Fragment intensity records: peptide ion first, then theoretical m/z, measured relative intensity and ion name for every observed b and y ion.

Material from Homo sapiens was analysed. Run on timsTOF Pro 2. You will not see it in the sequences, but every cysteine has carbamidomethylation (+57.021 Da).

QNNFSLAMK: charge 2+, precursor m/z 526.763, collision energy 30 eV
278.1533 (0.478) "y(2)"
349.1904 (0.384) "y(3)"
357.1517 (0.399) "b(3)"
462.2745 (0.305) "y(4)"
549.3065 (0.641) "y(5)"
696.3749 (0.315) "y(6)"
704.3362 (0.517) "b(6)"
775.3734 (0.222) "b(7)"
810.4178 (1.000) "y(7)"
924.4608 (0.217) "y(8)"

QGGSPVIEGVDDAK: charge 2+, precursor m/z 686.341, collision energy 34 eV
243.1088 (0.310) "b(3)"
330.1408 (0.324) "b(4)"
333.1768 (0.334) "y(3)"
448.2038 (0.345) "y(4)"
526.2620 (0.121) "b(6)"
547.2722 (0.210) "y(5)"
604.2937 (0.292) "y(6)"
733.3363 (1.000) "y(7)"
768.3887 (0.242) "b(8)"
825.4101 (0.149) "b(9)"
846.4203 (0.491) "y(8)"
924.4785 (0.196) "b(10)"
945.4888 (0.267) "y(9)"
1042.5415 (0.121) "y(10)"
1129.5735 (0.228) "y(11)"
1186.5950 (0.082) "y(12)"

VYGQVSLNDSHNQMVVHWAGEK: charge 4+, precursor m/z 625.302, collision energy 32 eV
263.1390 (0.319) "b(2)"
320.1605 (0.219) "b(3)"
333.1768 (0.522) "y(3)"
364.1797 (0.307) "y(6)++"
404.2140 (0.279) "y(4)"
448.2191 (0.175) "b(4)"
528.7684 (0.303) "y(9)++"
547.2875 (0.255) "b(5)"
590.2933 (0.510) "y(5)"
649.8192 (0.175) "y(11)++"
718.3486 (0.598) "y(12)++"
727.3522 (0.366) "y(6)"
747.4036 (0.179) "b(7)"
761.8646 (0.279) "y(13)++"
787.3568 (0.239) "b(14)++"
819.3781 (0.366) "y(14)++"
826.4206 (0.510) "y(7)"
876.3995 (0.614) "y(15)++"
925.4890 (0.211) "y(8)"
932.9416 (0.406) "y(16)++"
976.4576 (1.000) "y(17)++"
976.4734 (0.462) "b(9)"
1025.9918 (0.430) "y(18)++"
1056.5295 (0.307) "y(9)"
1118.5319 (0.120) "y(20)++"
1184.5881 (0.255) "y(10)"
1298.6310 (0.351) "y(11)"
1637.7489 (0.044) "y(14)"

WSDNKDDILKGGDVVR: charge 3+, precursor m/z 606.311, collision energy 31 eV
365.7140 (0.550) "y(7)++"
373.2558 (0.182) "y(3)"
389.1456 (0.218) "b(3)"
422.2560 (0.544) "y(8)++"
478.7980 (0.159) "y(9)++"
488.2827 (0.165) "y(4)"
503.1885 (0.209) "b(4)"
536.3115 (0.262) "y(10)++"
545.3042 (0.144) "y(5)"
593.8250 (0.276) "y(11)++"
602.3256 (1.000) "y(6)"
608.3038 (0.171) "b(10)++"
631.2834 (0.129) "b(5)"
636.8146 (0.235) "b(11)++"
657.8724 (0.229) "y(12)++"
714.8939 (0.315) "y(13)++"
722.8388 (0.332) "b(13)++"
730.4206 (0.903) "y(7)"
746.3104 (0.026) "b(6)"
772.3730 (0.144) "b(14)++"
772.4073 (0.265) "y(14)++"
815.9234 (0.306) "y(15)++"
821.9072 (0.356) "b(15)++"
843.5047 (0.197) "y(8)"
861.3373 (0.265) "b(7)"
956.5887 (0.056) "y(9)"
974.4214 (0.226) "b(8)"
1071.6157 (0.197) "y(10)"
1087.5055 (0.135) "b(9)"
1186.6426 (0.115) "y(11)"

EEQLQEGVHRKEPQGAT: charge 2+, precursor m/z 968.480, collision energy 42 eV
473.2354 (0.596) "y(5)"
602.2780 (0.183) "y(6)"
628.2937 (1.000) "b(5)"
730.3730 (0.125) "y(7)"
757.3363 (0.260) "b(6)"
886.4741 (0.548) "y(8)"
913.4261 (0.558) "b(8)"
1023.5330 (0.327) "y(9)"
1179.6229 (0.519) "y(11)"
1308.6655 (0.375) "y(12)"

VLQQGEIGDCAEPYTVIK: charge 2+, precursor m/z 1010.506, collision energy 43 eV
260.1969 (0.284) "y(2)"
341.2183 (0.681) "b(3)"
359.2653 (0.249) "y(3)"
460.3130 (0.399) "y(4)"
469.2769 (0.689) "b(4)"
526.2984 (0.320) "b(5)"
623.3763 (0.340) "y(5)"
655.3409 (1.000) "b(6)"
720.4291 (0.961) "y(6)"
768.4250 (0.668) "b(7)"
825.4465 (0.266) "b(8)"
849.4716 (0.666) "y(7)"
920.5088 (0.432) "y(8)"
940.4734 (0.500) "b(9)"
1080.5394 (0.195) "y(9)"
1100.5040 (0.210) "b(10)"
1171.5413 (0.213) "b(11)"
1195.5664 (0.053) "y(10)"
1252.5878 (0.396) "y(11)"
1300.5837 (0.370) "b(12)"
1365.6719 (0.189) "y(12)"
1494.7145 (0.130) "y(13)"
1551.7360 (0.192) "y(14)"
1679.7946 (0.320) "y(15)"

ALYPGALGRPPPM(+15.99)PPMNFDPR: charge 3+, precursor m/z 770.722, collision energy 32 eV
272.1717 (0.529) "y(2)"
348.1918 (0.105) "b(3)"
445.2445 (0.314) "b(4)"
487.2317 (0.671) "y(8)++"
502.2660 (0.286) "b(5)"
573.3031 (0.248) "b(6)"
595.8376 (0.357) "b(12)++"
648.3100 (0.129) "y(5)"
686.3872 (0.352) "b(7)"
706.3285 (0.476) "y(12)++"
812.8898 (1.000) "y(14)++"
869.4318 (0.390) "y(15)++"
876.4033 (0.186) "y(7)"
899.5098 (0.224) "b(9)"
904.9504 (0.352) "y(16)++"
933.4611 (0.305) "y(17)++"
973.4560 (0.376) "y(8)"
981.9875 (0.776) "y(18)++"
1063.5192 (0.510) "y(19)++"
1120.4915 (0.171) "y(9)"

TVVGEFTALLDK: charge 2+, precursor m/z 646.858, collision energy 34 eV
201.1234 (1.000) "b(2)"
262.1397 (0.941) "y(2)"
300.1918 (0.235) "b(3)"
357.2133 (0.625) "b(4)"
375.2238 (0.846) "y(3)"
486.2558 (0.735) "b(5)"
488.3079 (0.434) "y(4)"
559.3450 (0.500) "y(5)"
660.3926 (0.860) "y(6)"
807.4611 (0.654) "y(7)"
936.5037 (0.787) "y(8)"
993.5251 (0.669) "y(9)"
1092.5935 (0.794) "y(10)"